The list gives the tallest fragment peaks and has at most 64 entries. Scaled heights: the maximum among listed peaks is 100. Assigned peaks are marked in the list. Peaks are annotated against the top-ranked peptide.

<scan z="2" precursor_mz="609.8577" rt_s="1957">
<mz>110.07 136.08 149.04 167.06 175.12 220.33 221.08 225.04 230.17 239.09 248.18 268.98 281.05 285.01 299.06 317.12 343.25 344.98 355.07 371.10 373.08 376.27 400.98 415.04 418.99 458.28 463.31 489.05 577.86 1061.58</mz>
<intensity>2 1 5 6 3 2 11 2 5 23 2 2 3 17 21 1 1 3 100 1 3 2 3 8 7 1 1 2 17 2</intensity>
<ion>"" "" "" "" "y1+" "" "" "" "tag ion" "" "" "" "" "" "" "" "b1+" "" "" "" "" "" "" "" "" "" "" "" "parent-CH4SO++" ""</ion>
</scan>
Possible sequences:
  (+229.16)-LNM(+15.99)VLVER [0.90]
Calculated mass: 1217.7005 Da
Mass error: +0.3 ppm
Cleavages seen: 2 of 7
From protein: Bifunctional cobalt-precorrin-7 (C(5))-methyltransferase/cobalt-precorrin-6B (C(15))-methyltransferase (cbiE, A0A6P1ZIG4)
Order taken from the database: N2-E7

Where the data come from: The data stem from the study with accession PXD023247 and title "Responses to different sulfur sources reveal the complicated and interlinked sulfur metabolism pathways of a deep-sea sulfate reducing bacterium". The analysed material came from Oceanidesulfovibrio marinus. Conditions of this sample: run type: fraction series; strain: CS1; material: cells. Enzymatic digestion was performed using trypsin. MS instrument: Q Exactive Plus | fragmentation: HCD.